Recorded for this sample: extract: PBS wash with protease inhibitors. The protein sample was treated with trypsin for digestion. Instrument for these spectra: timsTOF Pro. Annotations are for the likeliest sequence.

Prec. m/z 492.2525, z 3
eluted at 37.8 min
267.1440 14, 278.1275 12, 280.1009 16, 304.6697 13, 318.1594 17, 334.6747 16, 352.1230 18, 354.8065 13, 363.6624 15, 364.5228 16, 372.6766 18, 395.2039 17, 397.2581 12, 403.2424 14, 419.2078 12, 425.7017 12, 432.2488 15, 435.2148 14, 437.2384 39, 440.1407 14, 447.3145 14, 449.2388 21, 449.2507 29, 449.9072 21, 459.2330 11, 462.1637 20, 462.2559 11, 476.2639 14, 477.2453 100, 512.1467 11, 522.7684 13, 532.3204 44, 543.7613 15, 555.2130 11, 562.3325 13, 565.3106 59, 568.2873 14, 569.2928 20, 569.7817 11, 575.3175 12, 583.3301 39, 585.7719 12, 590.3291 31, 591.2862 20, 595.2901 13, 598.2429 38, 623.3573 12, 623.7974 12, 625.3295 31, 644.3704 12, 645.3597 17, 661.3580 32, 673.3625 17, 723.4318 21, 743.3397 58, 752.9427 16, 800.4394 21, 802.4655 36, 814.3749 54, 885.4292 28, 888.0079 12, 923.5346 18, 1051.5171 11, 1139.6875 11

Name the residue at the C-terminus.
K = lysine.

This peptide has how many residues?
Length: 13 residues.

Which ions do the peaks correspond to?
397.2581	y3
583.3301	y5
743.3397	y6
814.3749	y7
885.4292	y8
568.2873	y10 2+
673.3625	y12 2+
449.2388	y12 3+
477.2453	b4
590.3291	b5
661.3580	b6
565.3106	y5-H2O
363.6624	y6-NH3 2+
459.2330	b4-H2O
449.2507	a4
562.3325	a5
532.3204	internal PLHIA

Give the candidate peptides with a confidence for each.
(+27.99)-TPLHIAAC(+57.02)EGHLK
Probability: 85%